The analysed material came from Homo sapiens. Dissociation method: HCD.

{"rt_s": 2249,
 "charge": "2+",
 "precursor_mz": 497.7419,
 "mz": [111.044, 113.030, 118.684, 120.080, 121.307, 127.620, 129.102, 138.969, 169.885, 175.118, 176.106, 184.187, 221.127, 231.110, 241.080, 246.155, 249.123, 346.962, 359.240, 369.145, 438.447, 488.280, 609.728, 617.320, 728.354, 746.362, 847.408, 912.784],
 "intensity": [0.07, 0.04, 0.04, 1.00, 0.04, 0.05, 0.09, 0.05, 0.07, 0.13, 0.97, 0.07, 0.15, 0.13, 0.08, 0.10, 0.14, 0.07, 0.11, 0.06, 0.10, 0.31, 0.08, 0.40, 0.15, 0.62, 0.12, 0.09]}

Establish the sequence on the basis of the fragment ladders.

In neutral form, the 2+ precursor at m/z 497.7419 has a mass of 993.469 Da.

Beginning at water plus a proton (19.018), read the y ions from the C-terminus:
y1 175.118: +156.100 = R
y2 246.155: +71.037 = A
y3 359.240: +113.085 = L/I
y4 488.280: +129.040 = E
y5 617.320: +129.040 = E
y6 746.362: +129.042 = E
y7 847.408: +101.046 = T
Subtracting the last y ion from MH+: 147.07 = F

Spectrum assigned to FTEEELAR (calc. 993.477 Da). These steps cannot tell L from I.

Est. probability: 99%
Fragment ions:
imm(F) 120.08
y1 175.12
a2 221.13
b2-H2O 231.11
y2 246.16
b2 249.12
y3 359.24
y4 488.28
y5 617.32
y6-H2O 728.35
y6 746.36
y7 847.41